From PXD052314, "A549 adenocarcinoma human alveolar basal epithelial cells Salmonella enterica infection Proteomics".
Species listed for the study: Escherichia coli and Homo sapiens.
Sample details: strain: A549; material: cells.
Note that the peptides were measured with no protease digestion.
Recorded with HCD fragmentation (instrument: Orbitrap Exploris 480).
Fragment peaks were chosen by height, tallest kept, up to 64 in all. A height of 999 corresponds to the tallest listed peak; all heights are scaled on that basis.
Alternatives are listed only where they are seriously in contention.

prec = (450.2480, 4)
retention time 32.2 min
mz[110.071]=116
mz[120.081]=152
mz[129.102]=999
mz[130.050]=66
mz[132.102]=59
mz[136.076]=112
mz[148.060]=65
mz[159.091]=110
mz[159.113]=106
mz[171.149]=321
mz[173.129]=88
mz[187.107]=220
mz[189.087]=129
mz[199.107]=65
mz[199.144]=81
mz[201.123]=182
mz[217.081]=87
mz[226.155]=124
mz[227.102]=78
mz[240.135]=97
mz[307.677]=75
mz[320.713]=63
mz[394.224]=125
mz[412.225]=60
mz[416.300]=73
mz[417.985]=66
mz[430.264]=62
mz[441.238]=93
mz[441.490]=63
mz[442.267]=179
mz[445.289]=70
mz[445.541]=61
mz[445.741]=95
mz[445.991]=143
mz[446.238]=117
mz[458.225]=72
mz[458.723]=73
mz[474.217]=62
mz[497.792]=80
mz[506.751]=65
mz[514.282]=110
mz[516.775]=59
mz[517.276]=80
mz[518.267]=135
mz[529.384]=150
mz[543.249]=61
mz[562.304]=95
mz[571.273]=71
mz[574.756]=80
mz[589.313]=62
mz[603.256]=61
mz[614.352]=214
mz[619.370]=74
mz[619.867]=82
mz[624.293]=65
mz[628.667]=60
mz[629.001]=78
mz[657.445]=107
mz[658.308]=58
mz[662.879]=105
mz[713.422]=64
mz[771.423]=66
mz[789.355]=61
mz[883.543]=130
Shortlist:
1) [+42.0106]-SKSESPKEPEQLRKL: 0.99
Mods: acetylation on the N-terminus | Cleavages seen: 11 of 14 | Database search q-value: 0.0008 | Neutral mass: 1796.963 Da
Peak assignments:
ion	m/z
b1	130.050
y1	132.102
b2-H2O	240.135
y5-NH3(2+)	320.713
y3	416.300
y14(4+)	417.985
y7(2+)	442.267
precursor-H2O(4+)	445.741
precursor-NH3(4+)	445.991
precursor-NH3(4+) 13C	446.238
b8(2+)	458.225
b8(2+) 13C	458.723
b4	474.217
y8-H2O(2+)	497.792
b9(2+)	506.751
y13(3+)	514.282
y4	529.384
b5-H2O	543.249
b10(2+)	571.273
y10(2+)	619.370
y10(2+) 13C	619.867
y5	657.445
b6	658.308
y11(2+)	662.879
y7	883.543